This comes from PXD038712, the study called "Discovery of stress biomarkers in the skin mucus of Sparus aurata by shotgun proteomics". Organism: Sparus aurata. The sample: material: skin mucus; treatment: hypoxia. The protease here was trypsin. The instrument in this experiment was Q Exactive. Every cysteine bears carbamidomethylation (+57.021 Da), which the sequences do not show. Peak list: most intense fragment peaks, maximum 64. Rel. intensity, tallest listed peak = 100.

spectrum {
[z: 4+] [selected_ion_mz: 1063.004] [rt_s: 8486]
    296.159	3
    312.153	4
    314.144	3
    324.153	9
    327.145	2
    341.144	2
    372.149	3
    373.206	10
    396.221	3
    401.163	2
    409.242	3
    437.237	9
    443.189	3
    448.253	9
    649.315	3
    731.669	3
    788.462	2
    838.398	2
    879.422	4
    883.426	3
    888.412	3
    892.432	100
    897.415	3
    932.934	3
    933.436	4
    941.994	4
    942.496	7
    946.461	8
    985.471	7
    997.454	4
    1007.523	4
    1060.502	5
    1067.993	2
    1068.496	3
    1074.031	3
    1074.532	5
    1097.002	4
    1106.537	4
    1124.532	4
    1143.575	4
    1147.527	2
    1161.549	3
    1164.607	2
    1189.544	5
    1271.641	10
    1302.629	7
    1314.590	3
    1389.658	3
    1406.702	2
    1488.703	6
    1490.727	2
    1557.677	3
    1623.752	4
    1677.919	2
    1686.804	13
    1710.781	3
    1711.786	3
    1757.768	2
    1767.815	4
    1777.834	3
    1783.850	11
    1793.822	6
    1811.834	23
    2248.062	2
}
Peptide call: LGDDSFEQLRVESFSTPPELPDVMKPQDSGSTANEQAVQ
ID confidence: low, 60%
Observed mass: 4247.987 Da
Ions assigned:
  401.16 b4
  1161.55 b10
  1389.66 b12
  1623.75 b14
  1710.78 b15
  1811.83 b16
  1067.99 b19^2+
  2248.06 b20
  1124.53 b20^2+
  1793.82 b16-18
  897.42 b16-18^2+
  1783.85 a16
  1068.50 b19^2+ 13C
  1711.79 b15 13C